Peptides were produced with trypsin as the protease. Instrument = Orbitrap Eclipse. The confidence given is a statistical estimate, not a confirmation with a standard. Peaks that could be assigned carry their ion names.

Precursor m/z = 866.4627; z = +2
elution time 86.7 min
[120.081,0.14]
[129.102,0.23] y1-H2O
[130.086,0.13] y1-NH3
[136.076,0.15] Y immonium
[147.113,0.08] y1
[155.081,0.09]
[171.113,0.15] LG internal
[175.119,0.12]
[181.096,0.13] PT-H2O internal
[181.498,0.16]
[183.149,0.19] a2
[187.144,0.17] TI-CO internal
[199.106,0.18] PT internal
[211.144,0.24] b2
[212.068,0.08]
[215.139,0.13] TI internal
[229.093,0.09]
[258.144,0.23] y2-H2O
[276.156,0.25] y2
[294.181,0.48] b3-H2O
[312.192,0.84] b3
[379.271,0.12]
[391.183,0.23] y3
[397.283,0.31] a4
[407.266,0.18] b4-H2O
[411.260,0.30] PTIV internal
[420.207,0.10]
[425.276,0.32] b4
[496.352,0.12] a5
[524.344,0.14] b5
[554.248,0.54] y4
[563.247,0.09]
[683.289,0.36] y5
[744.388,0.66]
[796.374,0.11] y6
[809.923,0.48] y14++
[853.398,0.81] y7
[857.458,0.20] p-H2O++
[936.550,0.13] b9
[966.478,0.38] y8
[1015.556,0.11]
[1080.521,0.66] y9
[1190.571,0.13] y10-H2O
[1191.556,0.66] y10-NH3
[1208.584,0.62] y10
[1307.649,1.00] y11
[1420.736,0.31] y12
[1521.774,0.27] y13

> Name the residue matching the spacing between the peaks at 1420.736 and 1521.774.
A residue mass of 101.048, that of threonine (T), matches the observed gap of 101.038.

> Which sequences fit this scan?
LPTIVQNLGLEYDEK
Posterior probability: 0.99

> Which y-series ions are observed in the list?
y1, y2, y3, y4, y5, y6, y7, y8, y9, y10, y11, y12, y13 and y14.

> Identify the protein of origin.
Prohibitin (KIW84_056413, A0A9D4X0K8, Pisum sativum), residues 108 to 122.